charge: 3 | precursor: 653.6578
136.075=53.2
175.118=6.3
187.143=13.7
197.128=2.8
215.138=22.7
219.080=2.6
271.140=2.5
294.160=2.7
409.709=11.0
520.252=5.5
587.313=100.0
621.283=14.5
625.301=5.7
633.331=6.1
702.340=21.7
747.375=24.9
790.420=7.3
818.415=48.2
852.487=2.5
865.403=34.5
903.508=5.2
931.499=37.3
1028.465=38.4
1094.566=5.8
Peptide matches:
1) RDFTINALYYDPVSER [confident, 99%]
Calculated mass: 1957.9534 Da
Mass error: -0.9 ppm
Explained intensity: 94%
Cleavages seen: 9 of 15
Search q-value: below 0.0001
From protein: Poly(A) polymerase I (pcnB, Q88DX1)
Protein's organism: Pseudomonas putida
Order taken from the database: R1-T4, P12-E15
Ion assignments: 175.12 -> y1+, 587.31 -> y5+, 294.16 -> y5++, 702.34 -> y6+, 865.40 -> y7+, 1028.47 -> y8+, 520.25 -> b4+, 633.33 -> b5+, 747.38 -> b6+, 818.42 -> b7+, 409.71 -> b7++, 931.50 -> b8+, 1094.57 -> b9+, 790.42 -> a7+, 903.51 -> a8+, 187.14 -> int(TI-CO), 197.13 -> int(PV), 215.14 -> int(TI), 136.08 -> imm. Y

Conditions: The biological material was derived from Pseudomonas putida KT2440. The sample: strain: PaW85 (KT2440 isogenic); material: whole cells; genotype: rluA deletion; medium: M9 glucose + casamino acids; time: mid-log phase. Digestion protease: trypsin. The instrument was LTQ Orbitrap XL.